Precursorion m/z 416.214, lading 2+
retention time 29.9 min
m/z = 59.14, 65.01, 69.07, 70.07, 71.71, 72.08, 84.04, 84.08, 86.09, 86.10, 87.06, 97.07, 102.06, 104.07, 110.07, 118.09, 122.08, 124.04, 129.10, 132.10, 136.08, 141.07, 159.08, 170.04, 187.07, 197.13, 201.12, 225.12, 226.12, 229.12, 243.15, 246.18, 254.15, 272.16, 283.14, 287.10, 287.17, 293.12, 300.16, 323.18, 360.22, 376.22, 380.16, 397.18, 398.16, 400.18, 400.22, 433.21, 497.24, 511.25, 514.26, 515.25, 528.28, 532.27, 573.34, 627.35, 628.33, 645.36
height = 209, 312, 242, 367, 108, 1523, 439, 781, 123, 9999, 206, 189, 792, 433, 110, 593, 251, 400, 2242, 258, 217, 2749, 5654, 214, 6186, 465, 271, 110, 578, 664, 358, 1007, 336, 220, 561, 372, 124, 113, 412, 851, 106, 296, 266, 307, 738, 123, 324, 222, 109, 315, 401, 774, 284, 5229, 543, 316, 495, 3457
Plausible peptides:
1. GEIDGNKV: 0.95
Formula: C34H58N10O14; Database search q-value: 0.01; From protein: Nucleolin (NCL, P19338); Order not shown by the fragments: G1-E2, D4-G5
Fragment ions:
118.09	y1
246.18	y2
360.22	y3
532.27	y5
645.36	y6
323.18	y6²⁺
187.07	b2
300.16	b3
400.22	y4-NH3
514.26	y5-H2O
515.25	y5-NH3
627.35	y6-H2O
628.33	y6-NH3
159.08	a2
272.16	a3
201.12	internal-ID-CO
229.12	internal-ID
243.15	internal-NK
287.10	internal-DGN
72.08	Imm-V
84.04	Imm-E-H2O
84.08	Imm-K-NH3
86.10	Imm-L/I
87.06	Imm-N
102.06	Imm-E

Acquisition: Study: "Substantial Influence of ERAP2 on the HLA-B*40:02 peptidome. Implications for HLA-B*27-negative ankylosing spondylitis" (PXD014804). organism=Homo sapiens. Sample conditions: strain: HMy2.C1R transfected with HLA-B*40:02; material: B lymphoblastoid cells; extract: HLA class I-bound peptides (W6/32 immunoaffinity, acid elution). Which protease was used? None; the peptides were measured undigested. Recorded with HCD fragmentation (instrument: Q Exactive).